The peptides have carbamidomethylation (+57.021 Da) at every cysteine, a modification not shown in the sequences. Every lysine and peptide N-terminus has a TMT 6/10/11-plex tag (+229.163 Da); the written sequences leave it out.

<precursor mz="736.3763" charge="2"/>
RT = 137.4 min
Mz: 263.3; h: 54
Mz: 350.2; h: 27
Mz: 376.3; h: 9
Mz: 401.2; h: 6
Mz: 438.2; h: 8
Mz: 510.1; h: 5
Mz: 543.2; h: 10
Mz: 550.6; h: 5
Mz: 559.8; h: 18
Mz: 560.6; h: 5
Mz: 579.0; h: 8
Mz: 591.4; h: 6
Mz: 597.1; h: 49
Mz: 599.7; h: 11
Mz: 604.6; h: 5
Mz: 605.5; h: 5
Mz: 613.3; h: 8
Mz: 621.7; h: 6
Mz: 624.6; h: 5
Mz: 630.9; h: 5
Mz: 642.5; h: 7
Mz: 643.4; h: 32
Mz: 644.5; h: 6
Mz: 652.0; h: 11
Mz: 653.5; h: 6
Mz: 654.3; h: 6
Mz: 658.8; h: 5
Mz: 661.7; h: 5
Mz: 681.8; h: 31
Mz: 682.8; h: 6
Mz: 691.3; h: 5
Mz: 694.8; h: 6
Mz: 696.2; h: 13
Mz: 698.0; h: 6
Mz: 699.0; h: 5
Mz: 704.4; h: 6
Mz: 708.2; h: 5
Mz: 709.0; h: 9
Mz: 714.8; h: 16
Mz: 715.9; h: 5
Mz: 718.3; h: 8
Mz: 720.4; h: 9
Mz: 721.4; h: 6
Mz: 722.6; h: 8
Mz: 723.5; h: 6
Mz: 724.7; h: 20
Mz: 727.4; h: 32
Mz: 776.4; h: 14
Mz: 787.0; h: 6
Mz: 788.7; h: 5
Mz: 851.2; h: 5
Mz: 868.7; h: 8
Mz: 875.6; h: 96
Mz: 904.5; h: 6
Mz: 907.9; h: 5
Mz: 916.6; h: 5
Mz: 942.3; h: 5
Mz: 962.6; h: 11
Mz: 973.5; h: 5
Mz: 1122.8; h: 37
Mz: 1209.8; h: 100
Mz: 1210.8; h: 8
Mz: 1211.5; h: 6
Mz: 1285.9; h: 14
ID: VGLNYVSCSPF
Probability: 99%
Modified residues: only the fixed ones; Elemental formula: C64[13C]4H103N14[15N]O19S; Explained intensity: 53%; Backbone bonds with an ion: 7 of 10; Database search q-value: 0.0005; Precursor neutral mass: 1470.738 Da; Cleavage: one end was not made by the enzyme; Order not shown by the fragments: V1-L3, P10-F11
Annotated peaks:
Mz: 263.3; h: 54; label: y(2)
Mz: 350.2; h: 27; label: y(3)
Mz: 376.3; h: 9; label: unknown
Mz: 401.2; h: 6; label: unknown
Mz: 438.2; h: 8; label: unknown
Mz: 510.1; h: 5; label: y(4)
Mz: 543.2; h: 10; label: unknown
Mz: 550.6; h: 5; label: unknown
Mz: 559.8; h: 18; label: unknown
Mz: 560.6; h: 5; label: unknown
Mz: 579.0; h: 8; label: unknown
Mz: 591.4; h: 6; label: unknown
Mz: 597.1; h: 49; label: y(5)
Mz: 599.7; h: 11; label: unknown
Mz: 604.6; h: 5; label: unknown
Mz: 605.5; h: 5; label: unknown
Mz: 613.3; h: 8; label: b(4)
Mz: 621.7; h: 6; label: unknown
Mz: 624.6; h: 5; label: unknown
Mz: 630.9; h: 5; label: unknown
Mz: 642.5; h: 7; label: unknown
Mz: 643.4; h: 32; label: unknown
Mz: 644.5; h: 6; label: unknown
Mz: 652.0; h: 11; label: unknown
Mz: 653.5; h: 6; label: unknown
Mz: 654.3; h: 6; label: unknown
Mz: 658.8; h: 5; label: unknown
Mz: 661.7; h: 5; label: unknown
Mz: 681.8; h: 31; label: unknown
Mz: 682.8; h: 6; label: unknown
Mz: 691.3; h: 5; label: unknown
Mz: 694.8; h: 6; label: unknown
Mz: 696.2; h: 13; label: y(6)
Mz: 698.0; h: 6; label: unknown
Mz: 699.0; h: 5; label: unknown
Mz: 704.4; h: 6; label: unknown
Mz: 708.2; h: 5; label: unknown
Mz: 709.0; h: 9; label: unknown
Mz: 714.8; h: 16; label: unknown
Mz: 715.9; h: 5; label: unknown
Mz: 718.3; h: 8; label: unknown
Mz: 720.4; h: 9; label: unknown
Mz: 721.4; h: 6; label: unknown
Mz: 722.6; h: 8; label: unknown
Mz: 723.5; h: 6; label: unknown
Mz: 724.7; h: 20; label: unknown
Mz: 727.4; h: 32; label: precursor-H2O(2+)
Mz: 776.4; h: 14; label: b(5)
Mz: 787.0; h: 6; label: unknown
Mz: 788.7; h: 5; label: unknown
Mz: 851.2; h: 5; label: unknown
Mz: 868.7; h: 8; label: unknown
Mz: 875.6; h: 96; label: b(6)
Mz: 904.5; h: 6; label: unknown
Mz: 907.9; h: 5; label: unknown
Mz: 916.6; h: 5; label: unknown
Mz: 942.3; h: 5; label: unknown
Mz: 962.6; h: 11; label: b(7)
Mz: 973.5; h: 5; label: y(8)
Mz: 1122.8; h: 37; label: b(8)
Mz: 1209.8; h: 100; label: b(9)
Mz: 1210.8; h: 8; label: b(9)+i
Mz: 1211.5; h: 6; label: unknown
Mz: 1285.9; h: 14; label: unknown

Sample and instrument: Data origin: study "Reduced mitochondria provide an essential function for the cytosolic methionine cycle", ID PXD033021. organism=Paratrimastix pyriformis. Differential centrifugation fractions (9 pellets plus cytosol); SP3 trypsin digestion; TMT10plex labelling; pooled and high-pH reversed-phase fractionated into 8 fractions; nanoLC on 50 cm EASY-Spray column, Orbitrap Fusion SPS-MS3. Conditions of this sample: material: cells; tmt channels: differential centrifugation subcellular fractions (LOPIT). The proteins were cleaved with trypsin. These are CID spectra acquired on Orbitrap Fusion. Fragments were measured at unit resolution, so match them within 0.5 m/z.